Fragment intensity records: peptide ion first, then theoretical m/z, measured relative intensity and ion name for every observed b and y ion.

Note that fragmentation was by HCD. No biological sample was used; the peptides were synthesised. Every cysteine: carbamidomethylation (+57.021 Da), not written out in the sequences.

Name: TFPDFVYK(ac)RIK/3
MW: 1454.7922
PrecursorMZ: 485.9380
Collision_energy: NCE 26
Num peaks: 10
249.123 7 b2
498.305 9 y7^2+
555.819 4 y8^2+
586.404 2 y4
604.345 100 y9^2+
677.880 2 y10^2+
749.467 5 y5
848.535 2 y6
995.604 2 y7
1110.631 1 y8

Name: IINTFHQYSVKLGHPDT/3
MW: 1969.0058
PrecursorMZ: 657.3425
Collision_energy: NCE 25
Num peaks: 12
227.175 26 b2
332.145 33 y3
341.218 7 b3
526.226 4 y5
639.310 7 y6
691.347 19 y12^2+
764.881 15 y13^2+
767.405 4 y7
815.405 19 y14^2+
819.941 30 b14^2+
872.426 100 y15^2+
928.968 15 y16^2+

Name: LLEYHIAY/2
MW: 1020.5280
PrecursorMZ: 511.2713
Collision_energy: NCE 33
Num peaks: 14
182.081 65 y1
227.175 66 b2
253.118 19 y2
328.674 7 b5^2+
356.218 8 b3
366.202 5 y3
385.216 3 b6^2+
503.261 46 y4
656.340 100 b5
666.325 34 y5
769.424 16 b6
795.367 69 y6
840.461 9 b7
908.451 38 y7

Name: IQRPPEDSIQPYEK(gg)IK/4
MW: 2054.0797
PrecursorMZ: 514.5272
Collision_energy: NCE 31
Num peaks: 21
147.113 18 y1
242.150 10 b2
260.197 12 y2
361.203 3 b6^2+
398.251 12 b3
418.717 8 b7^2+
446.250 62 y6^2+
462.233 74 b8^2+
495.304 4 b4
502.335 28 y3
510.280 12 y7^2+
518.775 41 b9^2+
582.804 39 b10^2+
631.377 69 y4
721.399 6 b6
732.372 8 y11^2+
794.441 34 y5
836.426 14 b7
891.493 100 y6
923.458 77 b8
1036.542 20 b9

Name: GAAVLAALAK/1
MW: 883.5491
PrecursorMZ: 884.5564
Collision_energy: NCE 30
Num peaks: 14
147.113 15 y1
200.103 15 b3
218.150 10 y2
299.171 29 b4
331.234 24 y3
402.271 34 y4
412.255 22 b5
473.308 32 y5
483.293 54 b6
554.330 100 b7
586.392 16 y6
667.414 44 b8
738.451 15 b9
756.498 6 y8

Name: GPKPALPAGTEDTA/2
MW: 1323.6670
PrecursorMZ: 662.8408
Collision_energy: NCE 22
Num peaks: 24
155.081 3 b2
191.103 17 y2
283.176 21 b3
306.130 7 y3
435.172 6 y4
445.758 3 b10^2+
451.266 8 b5
510.280 6 b11^2+
536.220 3 y5
564.350 100 b6
567.793 26 b12^2+
585.804 1 y12^2+
593.241 7 y6
618.317 90 b13^2+
661.403 3 b7
664.278 2 y7
732.440 13 b8
761.331 79 y8
789.462 5 b9
874.415 6 y9
890.509 10 b10
1019.552 11 b11
1042.505 18 y11
1134.579 14 b12

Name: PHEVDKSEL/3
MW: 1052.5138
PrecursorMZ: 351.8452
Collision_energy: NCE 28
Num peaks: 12
132.102 25 y1
182.584 1 b3^2+
235.119 100 b2
289.632 3 b5^2+
364.162 31 b3
397.196 6 b7^2+
461.717 7 b8^2+
463.230 7 b4
476.271 5 y4
578.257 20 b5
591.298 14 y5
706.352 4 b6

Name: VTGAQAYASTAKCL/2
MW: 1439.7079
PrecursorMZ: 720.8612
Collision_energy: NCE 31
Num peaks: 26
132.102 4 y1
201.123 61 b2
258.145 27 b3
292.133 89 y2
329.182 41 b4
420.228 58 y3
457.241 26 b5
491.265 27 y4
528.278 31 b6
556.774 4 y10^2+
592.312 34 y5
620.803 3 y12^2+
655.314 4 b13^2+
671.327 15 y13^2+
679.344 68 y6
691.341 18 b7
750.381 79 y7
762.378 12 b8
913.445 100 y8
984.482 88 y9
1021.495 5 b11
1112.541 41 y10
1149.590 3 b12
1183.578 11 y11
1240.599 63 y12
1341.647 9 y13

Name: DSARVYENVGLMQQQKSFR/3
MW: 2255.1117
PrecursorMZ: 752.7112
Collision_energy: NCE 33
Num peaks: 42
175.119 31 y1
203.066 6 b2
269.161 2 y4^2+
274.103 1 b3
322.187 17 y2
397.219 3 y6^2+
409.219 53 y3
411.193 8 b7^2+
430.204 11 b4
461.249 10 y7^2+
468.215 30 b8^2+
517.749 16 b9^2+
526.769 39 y8^2+
529.273 13 b5
537.314 42 y4
546.259 22 b10^2+
583.311 13 y9^2+
602.801 6 b11^2+
611.822 24 y10^2+
661.356 8 y11^2+
665.373 55 y5
668.322 2 b12^2+
692.336 21 b6
718.377 3 y12^2+
732.351 2 b13^2+
782.899 3 y13^2+
793.432 78 y6
821.379 45 b7
860.410 2 b15^2+
864.430 3 y14^2+
913.965 3 y15^2+
921.490 85 y7
935.422 100 b8
967.973 2 b17^2+
1034.490 19 b9
1041.507 2 b18^2+
1052.531 67 y8
1091.512 88 b10
1165.615 12 y9
1204.596 33 b11
1222.636 30 y10
1335.636 7 b12

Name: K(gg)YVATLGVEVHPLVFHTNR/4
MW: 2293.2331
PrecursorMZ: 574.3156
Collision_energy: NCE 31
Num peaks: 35
136.074 15 Imm-Y
175.119 9 y1
264.138 8 y4^2+
288.661 3 b4^2+
390.210 16 y3
406.208 12 b2
424.237 5 b7^2+
450.242 3 y11^3+
483.265 7 y12^3+
492.275 38 y8^2+
502.272 11 y13^3+
505.277 23 b3
527.268 15 y4
539.967 4 y14^3+
560.804 34 y9^2+
576.314 16 b4
610.338 13 y10^2+
656.356 4 b11^2+
674.337 16 y5
674.860 28 y11^2+
677.362 34 b5
724.394 15 y12^2+
752.905 100 y13^2+
773.405 8 y6
790.446 11 b6
809.447 31 y14^2+
810.959 11 b14^2+
847.467 19 b7
859.970 19 y15^2+
886.489 5 y7
895.489 16 y16^2+
946.536 5 b8
983.542 62 y8
1075.578 6 b9
1120.601 7 y9

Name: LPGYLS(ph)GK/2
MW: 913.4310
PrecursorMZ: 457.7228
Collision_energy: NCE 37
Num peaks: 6
147.113 100 y1
204.134 57 y2
211.144 60 b2
371.133 10 y3
401.181 12 y7^2+
431.229 25 b4

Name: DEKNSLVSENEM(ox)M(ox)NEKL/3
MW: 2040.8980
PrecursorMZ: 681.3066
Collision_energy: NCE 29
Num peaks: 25
132.102 19 y1
245.077 19 b2
260.197 69 y2
325.663 4 y5^2+
344.169 11 b6^2+
373.172 11 b3
389.239 15 y3
393.703 5 b7^2+
399.180 4 y6^2+
437.219 8 b8^2+
487.215 20 b4
503.282 17 y4
520.723 11 y8^2+
574.247 45 b5
623.283 13 b11^2+
628.760 9 y10^2+
650.318 23 y5
687.331 100 b6
786.399 53 b7
797.353 36 y6
873.431 15 b8
926.396 21 y7
1002.474 9 b9
1040.439 32 y8
1256.513 16 y10